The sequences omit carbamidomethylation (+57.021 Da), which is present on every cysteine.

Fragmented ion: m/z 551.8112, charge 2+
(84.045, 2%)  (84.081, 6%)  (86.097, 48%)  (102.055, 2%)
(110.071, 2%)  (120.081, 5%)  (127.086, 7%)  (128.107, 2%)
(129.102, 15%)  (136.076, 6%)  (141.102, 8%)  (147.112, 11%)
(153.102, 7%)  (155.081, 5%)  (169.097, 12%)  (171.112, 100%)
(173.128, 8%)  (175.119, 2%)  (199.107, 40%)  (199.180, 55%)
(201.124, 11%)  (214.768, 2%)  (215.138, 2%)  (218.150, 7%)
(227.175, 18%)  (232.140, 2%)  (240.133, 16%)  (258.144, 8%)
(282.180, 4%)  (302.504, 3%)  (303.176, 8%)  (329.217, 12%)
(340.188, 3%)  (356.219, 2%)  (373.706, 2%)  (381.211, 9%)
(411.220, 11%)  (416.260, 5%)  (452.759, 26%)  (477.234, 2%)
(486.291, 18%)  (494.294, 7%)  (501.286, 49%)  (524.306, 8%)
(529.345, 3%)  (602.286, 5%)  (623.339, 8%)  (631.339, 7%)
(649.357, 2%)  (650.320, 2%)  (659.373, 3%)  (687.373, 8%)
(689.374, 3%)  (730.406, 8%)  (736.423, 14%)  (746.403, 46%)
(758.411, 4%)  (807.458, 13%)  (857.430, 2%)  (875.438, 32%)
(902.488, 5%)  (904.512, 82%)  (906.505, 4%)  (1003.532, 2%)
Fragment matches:
- 147.112: y1 +K
- 218.150: y2 +A
- 381.211: y3 +Y
- 494.294: y4 +L
- 623.339: y5 +E
- 736.423: y6 +I
- 807.458: y7 +A
- 904.512: y8 +P
- 452.759: y8^2+
- 501.286: y9^2+ +P
- 199.107: b2 +TP
- 129.102: y1-H2O
- 201.124: y2-NH3
- 171.112: a2
- 141.102: int. PA-CO
- 169.097: int. PA
- 282.180: int. PAI
- 356.219: int. IEL
- 411.220: int. PAIE
- 477.234: int. ELYA
- 524.306: int. PAIEL
- 687.373: int. PAIELY
- 84.045: imm(E-H2O)
- 84.081: imm(K-NH3)
- 86.097: imm(L/I)
- 102.055: imm(E)
- 136.076: imm(Y)
Peptide call: TPPAIELYAK 99%
PTMs: none; Chemical formula: C52H83N11O15; Matched intensity: 62%; Backbone bonds with an ion: 9 of 9; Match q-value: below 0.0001; Precursor neutral mass: 1101.608 Da

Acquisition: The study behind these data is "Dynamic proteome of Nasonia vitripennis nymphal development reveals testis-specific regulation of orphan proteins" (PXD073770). The sample under study is from Nasonia vitripennis. For digestion, trypsin was used. Spectrometer: Q Exactive HF.